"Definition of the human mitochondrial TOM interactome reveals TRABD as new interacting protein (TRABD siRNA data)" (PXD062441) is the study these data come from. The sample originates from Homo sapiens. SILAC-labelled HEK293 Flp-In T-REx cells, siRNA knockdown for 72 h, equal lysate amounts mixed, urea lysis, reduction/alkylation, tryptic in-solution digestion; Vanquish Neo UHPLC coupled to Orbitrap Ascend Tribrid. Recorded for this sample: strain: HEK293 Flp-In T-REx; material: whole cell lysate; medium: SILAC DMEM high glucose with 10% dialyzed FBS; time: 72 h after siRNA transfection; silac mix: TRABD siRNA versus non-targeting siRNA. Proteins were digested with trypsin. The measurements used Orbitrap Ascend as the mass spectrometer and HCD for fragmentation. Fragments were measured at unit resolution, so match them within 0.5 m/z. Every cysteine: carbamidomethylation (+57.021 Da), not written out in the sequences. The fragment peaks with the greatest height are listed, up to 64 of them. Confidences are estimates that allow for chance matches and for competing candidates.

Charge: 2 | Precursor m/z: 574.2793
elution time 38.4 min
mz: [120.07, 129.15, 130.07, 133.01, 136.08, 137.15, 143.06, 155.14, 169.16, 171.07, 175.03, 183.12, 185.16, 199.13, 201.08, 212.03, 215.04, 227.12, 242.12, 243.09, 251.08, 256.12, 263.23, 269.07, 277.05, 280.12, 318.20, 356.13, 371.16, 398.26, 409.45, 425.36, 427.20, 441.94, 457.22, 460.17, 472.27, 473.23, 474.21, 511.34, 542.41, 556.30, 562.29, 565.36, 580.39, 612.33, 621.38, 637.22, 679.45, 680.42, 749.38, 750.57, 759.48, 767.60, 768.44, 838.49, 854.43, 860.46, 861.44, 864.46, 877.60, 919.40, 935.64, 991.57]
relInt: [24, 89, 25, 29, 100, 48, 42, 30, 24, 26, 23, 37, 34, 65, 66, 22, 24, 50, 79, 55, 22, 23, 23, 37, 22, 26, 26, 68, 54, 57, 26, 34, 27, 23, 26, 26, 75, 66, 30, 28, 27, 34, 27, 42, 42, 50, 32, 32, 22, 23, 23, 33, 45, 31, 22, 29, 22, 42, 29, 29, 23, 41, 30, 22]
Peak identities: imm F (120.07) | y1 (155.14) | a2 (201.08) | y2-H2O (251.08) | y4 2+ (256.12) | y2 (269.07) | b3-H2O (371.16) | y3 (398.26) | y7 2+ (460.17) | y4 (511.34) | prec-H2O 2+ (565.36) | y5 (612.33) | b5 (637.22) | y6 (759.48) | y7 (919.40)
Peptide candidates:
1. EVCFTIENK(+8) [0.99]
Formula: C43[13C]6H78N10[15N]2O17S; Theoretical neutral mass: 1146.5471 Da; Error: -2.6 ppm; Backbone bonds with an ion: 7 of 8; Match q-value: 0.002; Protein's organism: Homo sapiens